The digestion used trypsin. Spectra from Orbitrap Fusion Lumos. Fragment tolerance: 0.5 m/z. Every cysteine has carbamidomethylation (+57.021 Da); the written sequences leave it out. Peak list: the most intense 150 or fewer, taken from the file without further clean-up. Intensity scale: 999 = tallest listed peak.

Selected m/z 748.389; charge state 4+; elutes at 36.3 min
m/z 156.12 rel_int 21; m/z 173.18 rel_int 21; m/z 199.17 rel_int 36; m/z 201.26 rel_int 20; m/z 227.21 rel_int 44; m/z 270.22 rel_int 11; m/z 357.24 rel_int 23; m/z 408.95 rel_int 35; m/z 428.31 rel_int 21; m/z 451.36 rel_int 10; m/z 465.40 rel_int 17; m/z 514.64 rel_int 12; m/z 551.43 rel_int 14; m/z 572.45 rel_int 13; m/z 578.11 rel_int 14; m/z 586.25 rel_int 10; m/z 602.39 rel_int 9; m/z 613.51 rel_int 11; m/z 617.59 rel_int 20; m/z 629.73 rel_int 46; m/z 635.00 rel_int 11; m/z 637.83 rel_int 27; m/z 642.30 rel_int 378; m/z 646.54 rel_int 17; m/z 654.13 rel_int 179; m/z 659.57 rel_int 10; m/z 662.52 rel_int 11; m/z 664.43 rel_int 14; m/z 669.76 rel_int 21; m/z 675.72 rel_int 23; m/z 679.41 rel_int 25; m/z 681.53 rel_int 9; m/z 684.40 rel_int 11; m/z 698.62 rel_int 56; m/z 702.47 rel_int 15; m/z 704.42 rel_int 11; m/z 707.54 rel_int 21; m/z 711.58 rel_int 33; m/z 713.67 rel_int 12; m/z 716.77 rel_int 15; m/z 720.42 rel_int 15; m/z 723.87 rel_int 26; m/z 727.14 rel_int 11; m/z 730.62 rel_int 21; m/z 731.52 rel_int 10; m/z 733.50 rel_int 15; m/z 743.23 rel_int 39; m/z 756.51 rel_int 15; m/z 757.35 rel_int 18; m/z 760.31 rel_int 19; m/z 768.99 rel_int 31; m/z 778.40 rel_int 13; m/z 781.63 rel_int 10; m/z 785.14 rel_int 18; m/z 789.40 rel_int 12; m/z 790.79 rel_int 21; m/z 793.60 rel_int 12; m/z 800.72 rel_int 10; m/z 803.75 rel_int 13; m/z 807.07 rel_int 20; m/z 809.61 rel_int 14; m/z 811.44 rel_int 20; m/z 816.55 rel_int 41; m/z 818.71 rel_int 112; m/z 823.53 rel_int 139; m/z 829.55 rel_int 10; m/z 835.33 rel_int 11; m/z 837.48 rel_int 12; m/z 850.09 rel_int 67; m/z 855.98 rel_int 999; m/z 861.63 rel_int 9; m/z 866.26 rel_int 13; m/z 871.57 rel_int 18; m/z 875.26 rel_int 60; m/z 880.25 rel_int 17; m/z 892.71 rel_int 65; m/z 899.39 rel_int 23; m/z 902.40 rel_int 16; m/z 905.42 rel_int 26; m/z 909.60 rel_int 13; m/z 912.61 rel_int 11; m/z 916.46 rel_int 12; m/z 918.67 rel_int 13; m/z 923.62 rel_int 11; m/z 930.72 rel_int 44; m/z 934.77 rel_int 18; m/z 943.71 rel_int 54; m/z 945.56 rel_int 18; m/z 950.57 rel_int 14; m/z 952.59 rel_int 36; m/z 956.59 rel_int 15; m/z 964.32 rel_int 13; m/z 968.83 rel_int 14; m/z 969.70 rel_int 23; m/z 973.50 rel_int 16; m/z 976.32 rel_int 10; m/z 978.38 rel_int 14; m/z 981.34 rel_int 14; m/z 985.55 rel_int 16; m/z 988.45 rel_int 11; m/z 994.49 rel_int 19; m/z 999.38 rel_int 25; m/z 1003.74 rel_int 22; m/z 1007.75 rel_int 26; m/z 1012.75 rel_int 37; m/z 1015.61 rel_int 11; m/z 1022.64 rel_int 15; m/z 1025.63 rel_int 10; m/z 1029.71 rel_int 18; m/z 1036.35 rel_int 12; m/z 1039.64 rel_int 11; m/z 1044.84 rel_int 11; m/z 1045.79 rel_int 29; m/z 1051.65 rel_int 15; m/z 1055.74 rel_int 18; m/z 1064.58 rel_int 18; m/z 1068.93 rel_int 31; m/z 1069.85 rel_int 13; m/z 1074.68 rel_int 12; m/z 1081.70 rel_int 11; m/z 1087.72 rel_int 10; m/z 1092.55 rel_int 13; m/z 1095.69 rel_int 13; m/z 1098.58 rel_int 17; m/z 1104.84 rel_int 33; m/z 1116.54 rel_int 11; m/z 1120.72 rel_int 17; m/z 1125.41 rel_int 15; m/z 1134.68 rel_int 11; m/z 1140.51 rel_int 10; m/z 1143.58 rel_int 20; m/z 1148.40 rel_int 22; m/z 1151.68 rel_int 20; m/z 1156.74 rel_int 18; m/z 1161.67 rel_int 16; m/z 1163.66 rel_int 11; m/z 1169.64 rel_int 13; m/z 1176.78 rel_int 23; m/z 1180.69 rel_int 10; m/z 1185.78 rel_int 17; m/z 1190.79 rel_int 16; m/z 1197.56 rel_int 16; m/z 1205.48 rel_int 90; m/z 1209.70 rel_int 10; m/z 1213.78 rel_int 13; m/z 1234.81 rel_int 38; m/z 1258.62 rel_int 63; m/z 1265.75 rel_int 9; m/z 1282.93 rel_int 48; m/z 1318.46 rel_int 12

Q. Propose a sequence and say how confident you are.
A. VTPEPPENIQHIVDDVRVPVGASLASGGH
Probability: 99%

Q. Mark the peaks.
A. y14^2 at 654.13 | y24^3 at 823.53 | y17^2 at 818.71 | y18^2 at 875.26 | y19^2 at 943.71 | y11 at 952.59 | y15^2 at 711.58 | y16^2 at 768.99 | y20^2 at 1007.75 | y4 at 357.24 | a2 at 173.18 | y1 at 156.12

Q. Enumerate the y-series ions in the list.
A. y1, y4, y11, y14, y15, y16, y17, y18, y19, y20 and y24.

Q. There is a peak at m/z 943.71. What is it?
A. The ion y19^2 accounts for m/z 943.71: the last 19 residues (HIVDDVRVPVGASLASGGH), charge 2+.